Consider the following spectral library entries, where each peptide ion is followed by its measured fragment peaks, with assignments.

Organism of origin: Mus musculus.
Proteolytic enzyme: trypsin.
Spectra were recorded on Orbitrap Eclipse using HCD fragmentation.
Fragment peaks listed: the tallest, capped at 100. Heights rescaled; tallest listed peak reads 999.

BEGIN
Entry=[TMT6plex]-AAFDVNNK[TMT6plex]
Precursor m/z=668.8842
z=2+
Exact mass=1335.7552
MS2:
110.071 81
120.081 27 immonium F
136.076 17
173.149 44
175.119 19
175.156 25
176.159 37
181.570 11
181.576 30
186.153 59
187.107 13
188.159 80
191.118 11 AF-CO internal
219.113 10 AF internal
229.167 15
229.186 12
230.170 999 tag ion
233.128 12
244.149 11
247.197 16
248.181 61
263.103 20 FD internal
273.212 169 a1
301.207 278 b1
301.244 13
313.243 28
315.259 16
329.239 10
330.270 14
331.254 11
333.216 16
334.139 40 AFD internal
336.201 10
343.254 13
344.249 86 a2
361.211 10
372.244 207 b2
376.276 170 y1
433.297 12
463.308 11
473.292 21 y2-NH3
490.318 85 y2
519.313 77 b3
536.339 16
562.355 27
587.335 26 y3-NH3
587.371 21
604.361 111 y3
615.329 14
634.339 502 b4
660.373 15 p-NH3^2
686.403 11 y4-NH3
703.429 125 y4
705.413 19 a5
733.408 64 b5
735.337 10
801.432 14 y5-NH3
818.456 53 y5
847.450 61 b6
848.427 13
916.468 11
933.496 14 a7
961.493 33 b7
962.476 55
965.523 46 y6
979.502 36
1036.560 51 y7
1090.573 11
1107.600 34
1161.611 21
1164.618 32
1178.635 55
1179.634 72
1181.645 57
1182.641 63
END
Confidence in the match: near certain

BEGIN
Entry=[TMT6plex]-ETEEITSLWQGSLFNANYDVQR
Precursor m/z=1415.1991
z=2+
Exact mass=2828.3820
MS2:
110.071 36
112.087 35 immonium R-NH3
116.071 48
120.081 103 immonium F
136.076 52 immonium Y
154.061 33
158.092 102 y1-NH3
159.092 166 immonium W
169.061 37
170.060 31
173.128 43
173.149 46
175.119 458 y1
176.160 71
181.575 198
186.087 137 QG internal
186.153 57
188.159 100
226.118 47
228.134 68 VQ internal
230.170 919 tag ion
231.097 56 TE internal
240.134 62
248.180 54
250.118 44 NY-CO internal
252.098 31
255.109 37 QGS-H2O internal
262.118 56 FN internal
266.150 36
268.140 74
269.124 60
273.119 38 QGS internal
278.113 77 NY internal
279.098 45 YD internal
284.160 53
286.151 157 y2-NH3
298.119 56
300.170 36 LW internal
303.177 116 y2
315.145 64 WQ internal
331.218 354 a1
333.156 38 FNA internal
341.182 54
359.213 616 b1
360.140 73 TEE internal
368.193 65
369.176 35
376.276 67
385.219 46 y3-NH3
393.140 68 NYD internal
402.246 717 y3
416.234 55
432.265 136 a2
442.249 53 b2-H2O
460.260 276 b2
464.177 46 ANYD internal
488.249 32 TSLW internal
500.245 61 y4-NH3
517.274 100 y4
545.276 62
561.307 276 a3
571.292 46 b3-H2O
589.302 634 b3
680.336 31 y5
681.337 42
690.350 481 a4
700.336 40 b4-H2O
701.332 44
718.344 999 b4
777.351 58 y6-NH3
794.377 33 y6
803.433 118 a5
831.429 294 b5
865.413 60 y7
889.455 48
905.483 40
914.463 90 b6-H2O
932.475 201 b6
958.473 31
962.433 35 y8-NH3
979.451 38 y8
980.459 50
983.486 62
984.489 79
991.514 64 a7
1001.496 216 b7-H2O
1019.508 170 b7
1114.576 63 b8-H2O
1115.582 118
1126.522 41 y9
1127.524 67
1132.594 54 b8
1133.593 82
1383.659 62 y12
1384.664 89 y12 13C
1495.691 51
1512.726 39
1513.726 47
1698.801 58
1898.914 33
END
Confidence in the match: near certain

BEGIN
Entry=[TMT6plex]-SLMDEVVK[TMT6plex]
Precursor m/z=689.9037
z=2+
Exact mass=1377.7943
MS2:
110.071 60
120.081 20
169.133 21
173.149 83
175.119 17
175.156 31
176.160 66
181.576 24
183.149 13
186.153 71
188.159 89
201.123 18
211.119 39
218.150 17
219.147 14
221.160 17
222.157 18
228.145 15
229.167 20
230.170 999 tag ion
230.177 16
245.077 47 DE internal
247.075 24 MD internal
248.181 47
273.212 17
287.192 24
289.207 169 a1
299.192 32
313.244 16
317.202 480 b1
317.216 17
320.228 14
321.225 15
331.254 14
333.216 21
344.145 33 DEV internal
359.249 16 y1-NH3
360.159 26 LMD internal
361.211 45
376.117 53 MDE internal
376.276 620 y1
384.281 16
400.230 14
402.291 177 a2
412.276 41 b2-H2O
430.286 328 b2
444.220 37
447.191 16
472.215 74
474.295 42
475.186 31 MDEV internal
475.344 349 y2
485.328 15
489.202 25 LMDE internal
505.318 21
533.332 54 a3
546.382 18
555.252 25
561.327 174 b3
573.364 24
574.413 192 y3
578.332 14
578.355 17
598.294 50
604.370 42
618.403 15
626.289 15
657.865 75
662.292 16
676.354 757 b4
680.899 66 p-H2O^2
685.445 53 y4-H2O
703.455 276 y4
758.461 20
777.401 166 a5
787.385 22 b5-H2O
801.469 23
805.396 704 b5
806.448 16
818.482 151 y5
876.469 138 a6
884.466 23
886.454 15 b6-H2O
904.464 427 b6
949.522 151 y6
957.463 22
975.537 29 a7
1003.533 204 b7
1021.544 48
1062.606 89 y7
1131.627 17
1149.638 122
1157.596 21
1202.664 18
1203.657 47
1206.665 46
1220.675 187
1221.674 266
1223.685 209
1224.682 229
END
Confidence in the match: near certain

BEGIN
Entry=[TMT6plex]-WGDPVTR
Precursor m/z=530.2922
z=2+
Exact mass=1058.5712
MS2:
115.087 14
116.071 20
144.077 22
158.093 44 y1-NH3
169.134 74 PV-CO internal
173.150 18
175.119 196 y1
176.160 16
186.153 16
188.160 20
197.129 52 PV internal
201.124 12 VT internal
216.135 26
230.170 232 tag ion
241.130 13
248.181 20
259.140 113 y2-NH3
276.167 37 y2
298.177 35 PVT internal
315.203 12
343.180 13
358.209 18 y3-NH3
376.276 28
388.255 39 a1
412.256 15
416.250 60 b1
428.262 35
454.278 37 y4-H2O
455.262 104 b2-H2O
472.288 999 y4
473.272 66 b2
490.298 28
516.314 82
570.289 12 b3-H2O
588.299 770 b3
597.372 16
641.362 12
644.337 23 y6
685.352 68 b4
756.425 47 a5
784.420 50 b5
830.417 27
884.428 15
887.438 17
901.453 54
902.452 67
904.463 59
905.461 64
END
Confidence in the match: near certain